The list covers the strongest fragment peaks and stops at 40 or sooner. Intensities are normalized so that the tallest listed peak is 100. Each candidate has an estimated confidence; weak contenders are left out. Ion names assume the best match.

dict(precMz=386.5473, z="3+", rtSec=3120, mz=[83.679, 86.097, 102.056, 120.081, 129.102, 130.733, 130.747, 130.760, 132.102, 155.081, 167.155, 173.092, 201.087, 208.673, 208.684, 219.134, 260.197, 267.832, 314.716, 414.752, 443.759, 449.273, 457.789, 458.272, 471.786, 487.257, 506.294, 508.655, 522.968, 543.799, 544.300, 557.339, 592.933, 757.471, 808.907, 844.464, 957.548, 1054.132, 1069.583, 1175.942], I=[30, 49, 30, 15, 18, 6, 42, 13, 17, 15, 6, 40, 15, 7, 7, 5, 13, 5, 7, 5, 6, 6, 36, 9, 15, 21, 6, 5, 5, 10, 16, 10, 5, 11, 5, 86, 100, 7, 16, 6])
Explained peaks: y_1 +L = 132.10; y_5²⁺ = 314.72; y_6 +E = 757.47; y_7²⁺ +E = 443.76; y_8 +A = 957.55; y_9²⁺ +E = 543.80; b_2 +AE = 201.09; a_2 = 173.09; L/I immonium = 86.10; E immonium = 102.06
First choice: AEAEELRARL
ID confidence: near certain, 99%
Next best: -
Precursor mass error: +0.0 ppm; Share of listed intensity explained: 39%; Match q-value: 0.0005; Protein: Myosin-9 (MYH9, P35579); Location: 897-906; Protein's organism: Homo sapiens; Precursor neutral mass: 1156.620 Da; Residues whose order the peaks leave open: L6-R9

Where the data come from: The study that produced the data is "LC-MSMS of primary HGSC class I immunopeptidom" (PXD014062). Organism(s): Homo sapiens. Sample conditions: material: ovarian tumor tissue; clinical group: high-grade serous ovarian carcinoma; extract: MHC class I immunoprecipitated peptides (W6/32). Protease: none. Instrument used: Q Exactive HF.